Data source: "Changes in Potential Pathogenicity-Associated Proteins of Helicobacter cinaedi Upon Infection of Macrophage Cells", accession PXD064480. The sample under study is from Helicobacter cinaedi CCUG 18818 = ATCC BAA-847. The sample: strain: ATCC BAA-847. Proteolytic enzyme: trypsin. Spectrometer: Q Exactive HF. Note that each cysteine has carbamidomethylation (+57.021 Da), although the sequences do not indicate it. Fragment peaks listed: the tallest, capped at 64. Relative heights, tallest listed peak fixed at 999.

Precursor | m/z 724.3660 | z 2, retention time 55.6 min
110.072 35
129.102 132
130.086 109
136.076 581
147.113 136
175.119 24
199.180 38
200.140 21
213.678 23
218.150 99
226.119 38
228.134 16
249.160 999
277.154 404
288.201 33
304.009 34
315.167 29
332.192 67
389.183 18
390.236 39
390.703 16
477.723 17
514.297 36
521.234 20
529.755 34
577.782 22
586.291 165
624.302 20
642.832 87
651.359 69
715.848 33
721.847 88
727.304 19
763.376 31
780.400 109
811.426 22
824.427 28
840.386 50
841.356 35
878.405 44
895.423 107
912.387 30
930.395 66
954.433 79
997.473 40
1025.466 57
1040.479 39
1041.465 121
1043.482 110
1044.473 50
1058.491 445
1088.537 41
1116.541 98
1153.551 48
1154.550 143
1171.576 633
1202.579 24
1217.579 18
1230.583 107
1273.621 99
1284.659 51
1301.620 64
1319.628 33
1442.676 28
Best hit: YIIYDRYENAK
Assignment confidence: 99%
Molecular formula: C67H98N16O20
Cleavages seen: 9 of 10
From protein: HdrB-like C-terminal domain-containing protein (HCBAA847_0999, A0AAI8MIQ8)
Measured neutral mass: 1446.717 Da
Peak assignments:
129.10  y1-H2O
130.09  y1-NH3
136.08  immonium Y
147.11  y1
200.14  y2-H2O
218.15  y2
249.16  a2
277.15  b2
315.17  y3-NH3
332.19  y3
390.24  b3
390.70  y6²⁺
521.23  y8-NH3²⁺
577.78  y9-NH3²⁺
586.29  y9²⁺
624.30  y5
642.83  y10²⁺
715.85  prec-NH3²⁺
763.38  y6-NH3
780.40  y6
824.43  b6
878.41  y7-NH3
895.42  y7
1040.48  y8-H2O
1041.47  y8-NH3
1058.49  y8
1088.54  a8
1116.54  b8
1154.55  y9-NH3
1171.58  y9
1202.58  a9
1230.58  b9
1273.62  a10
1284.66  y10
1301.62  b10
Looks chimeric with: GDINQTVPQYCKDHPELR (3+, m/z 724.02): y1 175.12, y2 288.20, y4 514.30, y5 651.36, y9 1217.58, y11 1442.68